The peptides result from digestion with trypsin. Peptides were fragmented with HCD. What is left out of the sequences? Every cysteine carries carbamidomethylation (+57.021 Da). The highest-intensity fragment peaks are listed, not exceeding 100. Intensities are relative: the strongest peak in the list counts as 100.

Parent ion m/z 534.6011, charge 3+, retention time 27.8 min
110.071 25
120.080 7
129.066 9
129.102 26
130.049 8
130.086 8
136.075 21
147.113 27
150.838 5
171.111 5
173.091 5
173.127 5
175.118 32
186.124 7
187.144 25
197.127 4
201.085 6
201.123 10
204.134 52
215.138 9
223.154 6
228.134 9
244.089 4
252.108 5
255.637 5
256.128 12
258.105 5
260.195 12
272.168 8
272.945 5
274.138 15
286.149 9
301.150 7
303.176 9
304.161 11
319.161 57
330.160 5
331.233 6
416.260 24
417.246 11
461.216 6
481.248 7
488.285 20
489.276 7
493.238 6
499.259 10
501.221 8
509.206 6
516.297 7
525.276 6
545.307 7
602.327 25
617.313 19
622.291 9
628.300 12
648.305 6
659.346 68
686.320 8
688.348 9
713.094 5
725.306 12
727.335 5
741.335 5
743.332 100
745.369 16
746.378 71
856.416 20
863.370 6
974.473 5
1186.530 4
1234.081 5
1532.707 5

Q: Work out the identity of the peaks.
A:
- y1+ +R, 175.118
- y2+ +Q, 303.176
- y3+ +L, 416.260
- y4+ +E, 545.307
- y5+ +G, 602.327
- y6+ +G, 659.346
- y7+ +S, 746.378
- y9+ +DL, 974.473
- b2+ +ER, 286.149
- b4+ +NV, 499.259
- b5+ +E, 628.300
- b6+ +D, 743.332
- b7+ +L, 856.416
- b11+, 1186.530
- b4-H2O+, 481.248

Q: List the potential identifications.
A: ERNVEDLSGGELQR (0.99)

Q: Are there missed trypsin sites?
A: Yes, 1: after R2.

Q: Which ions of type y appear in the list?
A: y1, y2, y3, y4, y5, y6, y7 and y9.

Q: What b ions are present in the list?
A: b2, b4, b5, b6, b7 and b11.

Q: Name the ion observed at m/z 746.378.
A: m/z 746.378: y7+, the last 7 residues (SGGELQR), charge 1+.